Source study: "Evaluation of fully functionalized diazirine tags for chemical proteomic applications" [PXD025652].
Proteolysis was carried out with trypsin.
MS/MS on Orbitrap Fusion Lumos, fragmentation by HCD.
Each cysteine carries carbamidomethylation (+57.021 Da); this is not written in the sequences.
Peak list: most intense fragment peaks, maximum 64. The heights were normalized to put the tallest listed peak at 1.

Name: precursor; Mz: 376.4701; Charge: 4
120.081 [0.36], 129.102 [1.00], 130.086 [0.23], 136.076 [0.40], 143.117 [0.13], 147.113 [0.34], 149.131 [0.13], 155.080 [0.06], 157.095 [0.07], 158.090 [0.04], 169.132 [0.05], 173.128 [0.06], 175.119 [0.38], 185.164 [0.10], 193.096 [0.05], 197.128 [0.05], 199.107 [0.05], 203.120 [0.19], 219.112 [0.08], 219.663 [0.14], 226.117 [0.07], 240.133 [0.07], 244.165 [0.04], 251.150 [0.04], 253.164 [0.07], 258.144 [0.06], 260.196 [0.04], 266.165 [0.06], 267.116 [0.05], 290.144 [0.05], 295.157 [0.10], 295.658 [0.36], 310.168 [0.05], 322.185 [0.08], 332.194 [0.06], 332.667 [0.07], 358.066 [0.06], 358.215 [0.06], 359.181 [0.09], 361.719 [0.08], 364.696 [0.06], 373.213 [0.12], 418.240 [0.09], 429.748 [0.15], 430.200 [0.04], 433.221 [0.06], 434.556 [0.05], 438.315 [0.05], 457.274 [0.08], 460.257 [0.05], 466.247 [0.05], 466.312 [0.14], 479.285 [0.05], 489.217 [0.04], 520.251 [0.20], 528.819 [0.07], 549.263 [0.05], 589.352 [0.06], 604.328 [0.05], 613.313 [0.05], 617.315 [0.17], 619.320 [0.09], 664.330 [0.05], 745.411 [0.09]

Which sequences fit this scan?
KNGFVVLKGRPCK
Est. probability: 99%

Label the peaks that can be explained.
ion	m/z
immonium F	120.08
y1-H2O	129.10
y1-NH3	130.09
y1	147.11
b2-NH3	226.12
y6-NH3(2+)	364.70
y6(2+)	373.21
y7(2+)	429.75
y8(2+)	479.29
y9(2+)	528.82
y5	617.32
y6	745.41

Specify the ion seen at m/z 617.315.
m/z 617.315 is due to y5, that is, the last 5 residues (GRPCK), charge 1+.

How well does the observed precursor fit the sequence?
The deviation from the calculated m/z of 376.4711 is -2.6 ppm.

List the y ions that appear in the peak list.
y1, y5, y6, y7, y8 and y9.

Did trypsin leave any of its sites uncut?
The enzyme failed to cut after K1 and K8, giving a count of 2.